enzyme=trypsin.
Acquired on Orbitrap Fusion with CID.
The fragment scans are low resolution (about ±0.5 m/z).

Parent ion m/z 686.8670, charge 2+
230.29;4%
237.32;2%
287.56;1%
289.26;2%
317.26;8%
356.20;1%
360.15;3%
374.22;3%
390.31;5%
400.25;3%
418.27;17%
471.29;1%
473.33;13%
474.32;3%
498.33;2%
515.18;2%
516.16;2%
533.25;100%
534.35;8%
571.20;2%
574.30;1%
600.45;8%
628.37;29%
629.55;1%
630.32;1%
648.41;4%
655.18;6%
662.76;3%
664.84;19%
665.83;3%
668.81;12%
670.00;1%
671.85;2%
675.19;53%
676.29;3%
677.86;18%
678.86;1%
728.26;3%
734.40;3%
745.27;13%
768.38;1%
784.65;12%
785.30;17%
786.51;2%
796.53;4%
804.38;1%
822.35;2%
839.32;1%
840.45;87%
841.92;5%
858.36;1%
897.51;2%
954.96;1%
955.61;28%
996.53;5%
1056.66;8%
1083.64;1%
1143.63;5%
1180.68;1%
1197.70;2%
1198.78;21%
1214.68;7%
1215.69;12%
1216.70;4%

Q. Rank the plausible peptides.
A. [+229.1629]-STPIPDGVSDR (prob. 99%)

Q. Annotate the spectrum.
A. a1 = 289.26, b1 = 317.26, y3-NH3 = 360.15, a2 = 390.31, b2-H2O = 400.25, b2 = 418.27, y5-NH3 = 516.16, y5 = 533.25, y5 M+1 = 534.35, a4 = 600.45, b4 = 628.37, b4 M+1 = 629.55, y6 = 648.41, precursor-H2O++ = 677.86, y7-NH3 = 728.26, y7 = 745.27, b6 = 840.45, b7 = 897.51, y9 = 955.61, b8 = 996.53, y10 = 1056.66, b10 = 1198.78